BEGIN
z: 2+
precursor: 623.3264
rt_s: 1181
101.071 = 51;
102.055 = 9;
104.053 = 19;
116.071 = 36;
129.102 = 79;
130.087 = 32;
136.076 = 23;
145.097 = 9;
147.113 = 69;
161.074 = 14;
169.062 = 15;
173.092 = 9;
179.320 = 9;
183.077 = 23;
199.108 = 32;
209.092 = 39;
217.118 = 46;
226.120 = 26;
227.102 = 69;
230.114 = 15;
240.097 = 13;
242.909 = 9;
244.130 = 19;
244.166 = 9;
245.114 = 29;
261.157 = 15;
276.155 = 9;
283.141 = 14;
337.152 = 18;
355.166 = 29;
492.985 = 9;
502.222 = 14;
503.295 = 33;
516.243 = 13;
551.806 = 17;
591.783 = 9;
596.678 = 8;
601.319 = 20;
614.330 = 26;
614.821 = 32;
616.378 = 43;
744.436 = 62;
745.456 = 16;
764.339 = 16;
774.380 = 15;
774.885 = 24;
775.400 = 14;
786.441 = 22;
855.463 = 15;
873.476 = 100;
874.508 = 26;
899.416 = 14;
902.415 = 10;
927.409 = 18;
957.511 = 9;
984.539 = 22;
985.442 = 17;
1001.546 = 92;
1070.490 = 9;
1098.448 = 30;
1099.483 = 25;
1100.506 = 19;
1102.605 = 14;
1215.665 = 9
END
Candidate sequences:
* (+42.01)-TTQEQLAREK [0.99]
Modified residues: acetylation on the N-terminus | Monoisotopic mass: 1244.6361 Da | Cleavages seen: 8 of 9 | Protein: Ribosome-binding protein 1 (RRBP1, Q9P2E9) | Position in protein: 1376-1385 | Observed mass: 1244.638 Da | Stretches of unproven order: A7-R8
Fragment ions: y1 147.113, y2 276.155, y4 503.295, y5 616.378, y6 744.436, y7 873.476, y8 1001.546, y9 1102.605, y9++ 551.806, b2 245.114, b4 502.222, y1-H2O 129.102, y1-NH3 130.087, y7-H2O 855.463, b2-H2O 227.102, b3-H2O 355.166, a1 116.071, a2 217.118, p-H2O++ 614.330, p-NH3++ 614.821, internal-TQ 230.114, immonium Q 101.071, immonium E 102.055

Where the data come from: Biological source: Homo sapiens. Proteolysis was carried out with trypsin. The fragments were produced by HCD.